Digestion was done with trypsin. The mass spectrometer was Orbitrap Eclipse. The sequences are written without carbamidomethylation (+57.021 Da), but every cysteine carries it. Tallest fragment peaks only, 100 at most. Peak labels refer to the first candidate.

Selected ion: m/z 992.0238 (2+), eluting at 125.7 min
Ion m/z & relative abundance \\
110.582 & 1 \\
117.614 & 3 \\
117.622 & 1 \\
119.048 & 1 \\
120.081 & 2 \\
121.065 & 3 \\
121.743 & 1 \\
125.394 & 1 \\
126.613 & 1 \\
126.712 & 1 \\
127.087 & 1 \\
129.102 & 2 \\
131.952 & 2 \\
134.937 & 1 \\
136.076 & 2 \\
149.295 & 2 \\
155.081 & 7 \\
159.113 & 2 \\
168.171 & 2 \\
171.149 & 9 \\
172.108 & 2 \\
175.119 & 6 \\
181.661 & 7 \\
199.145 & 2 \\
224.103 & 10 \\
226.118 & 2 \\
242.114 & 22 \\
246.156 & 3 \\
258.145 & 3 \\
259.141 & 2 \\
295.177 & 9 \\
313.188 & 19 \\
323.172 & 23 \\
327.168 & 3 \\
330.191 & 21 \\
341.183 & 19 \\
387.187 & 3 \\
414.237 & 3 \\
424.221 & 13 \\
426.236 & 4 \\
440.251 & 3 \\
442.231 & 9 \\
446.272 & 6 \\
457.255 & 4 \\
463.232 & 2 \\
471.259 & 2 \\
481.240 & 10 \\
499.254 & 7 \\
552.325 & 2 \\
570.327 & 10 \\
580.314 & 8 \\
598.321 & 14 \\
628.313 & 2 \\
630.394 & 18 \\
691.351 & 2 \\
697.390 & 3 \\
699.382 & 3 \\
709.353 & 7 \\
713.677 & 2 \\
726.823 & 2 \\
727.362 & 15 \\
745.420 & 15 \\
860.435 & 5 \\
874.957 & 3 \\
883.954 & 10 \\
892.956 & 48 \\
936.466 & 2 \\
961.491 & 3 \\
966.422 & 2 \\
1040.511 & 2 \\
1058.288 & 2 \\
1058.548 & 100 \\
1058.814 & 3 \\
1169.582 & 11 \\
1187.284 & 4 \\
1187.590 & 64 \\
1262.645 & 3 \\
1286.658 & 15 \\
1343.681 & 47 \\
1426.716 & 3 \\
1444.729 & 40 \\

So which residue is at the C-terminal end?
Arginine (R)

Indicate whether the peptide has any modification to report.
None.

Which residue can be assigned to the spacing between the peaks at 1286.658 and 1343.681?
The observed gap, 57.023, agrees with the residue mass of glycine (G), 57.021.

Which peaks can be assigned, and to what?
175.119 -> y(1) +R; 246.156 -> y(2) +A; 446.272 -> y(4) +SL; 630.394 -> y(6) +AL; 745.420 -> y(7) +D; 961.491 -> y(9) +TD; 1058.548 -> y(10) +P; 1187.590 -> y(11) +E; 1286.658 -> y(12) +V; 1343.681 -> y(13) +G; 1444.729 -> y(14) +T; 892.956 -> y(18)++; 199.145 -> b(2) +VV; 440.251 -> b(5) +PGS; 697.390 -> b(8) +VTG; 1169.582 -> y(11)-H2O; 1426.716 -> y(14)-H2O; 883.954 -> y(18)-H2O++; 171.149 -> a(2); 127.087 -> internal PG-CO; 155.081 -> internal PG; 224.103 -> internal PGS-H2O; 242.114 -> internal PGS; 258.145 -> internal VTG; 341.183 -> internal VPGS; 387.187 -> internal TGVE; 442.231 -> internal PGSVT; 499.254 -> internal PGSVTG

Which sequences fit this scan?
1. VVPGSVTGVEPTDDALSLAR (0.99)

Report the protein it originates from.
Methyltransferase domain-containing protein (Rv0839, I6X9X6), residues 61 to 80.

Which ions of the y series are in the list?
y1, y2, y4, y6, y7, y9, y10, y11, y12, y13, y14 and y18.

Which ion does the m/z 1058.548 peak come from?
The ion at m/z 1058.548 is y(10), corresponding to the last 10 residues (PTDDALSLAR), charge 1+.

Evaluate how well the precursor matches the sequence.
The computed m/z is 992.0233; the error is therefore +0.5 ppm.